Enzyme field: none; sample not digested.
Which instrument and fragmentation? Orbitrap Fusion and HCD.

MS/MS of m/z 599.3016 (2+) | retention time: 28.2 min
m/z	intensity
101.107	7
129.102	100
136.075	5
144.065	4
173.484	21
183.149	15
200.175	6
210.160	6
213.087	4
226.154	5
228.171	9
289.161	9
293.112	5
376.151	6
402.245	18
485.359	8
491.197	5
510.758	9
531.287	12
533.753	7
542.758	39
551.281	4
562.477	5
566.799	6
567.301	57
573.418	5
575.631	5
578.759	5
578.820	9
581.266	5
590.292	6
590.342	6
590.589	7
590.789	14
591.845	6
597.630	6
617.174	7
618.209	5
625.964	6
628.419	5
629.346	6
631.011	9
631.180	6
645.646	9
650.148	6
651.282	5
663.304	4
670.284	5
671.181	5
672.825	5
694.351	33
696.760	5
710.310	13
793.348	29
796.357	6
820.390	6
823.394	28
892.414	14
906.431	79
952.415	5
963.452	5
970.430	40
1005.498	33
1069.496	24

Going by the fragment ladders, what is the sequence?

The neutral mass calculated from the precursor m/z 599.3016 and charge 2+ is 1196.589 Da.

We read the y series from the C-terminus, starting from water plus a proton (19.018):
y? 402.245: +383.227 = an unread stretch
y? 531.287: +129.042 = E
y? 694.351: +163.064 = Y
y? 823.394: +129.043 = E
y? 970.430: +147.036 = M(+15.99)
y? 1069.496: +99.066 = V
Subtracting the last y ion from MH+: 128.10 = K

b ions: N-terminus first, starting mass one proton (1.007):
b2 228.171: +227.164 = possibly K + V (order not shown)
b? 796.357: +568.186 = an unread stretch
From: last b ion; to: whole peptide (MH+ - H2O); difference: 383.23 = an unread stretch

Combined: KVM[Oxidation]EYE[383.227]. These steps give only the mass of each gap.

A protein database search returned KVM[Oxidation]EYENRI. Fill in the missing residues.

383.227 Da is NRI, whose residues add up to 383.228.
Total: 1196.586 Da calculated, 1196.589 Da from the precursor.

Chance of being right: 99%
Interpreted peaks:
y3 402.25
y4 531.29
y5 694.35
y6 823.39
y7 970.43
y8 1069.50
b2 228.17
b6 796.36
b8(2+) 533.75
y7-CH4SO 906.43
y7-H2O 952.42
y8-CH4SO 1005.50
b2-H2O 210.16
a1 101.11
a2 200.18
parent-CH4SO(2+) 567.30
parent-H2O(2+) 590.29
parent-NH3(2+) 590.79
int VM[Oxidation]E 376.15
Y immonium 136.08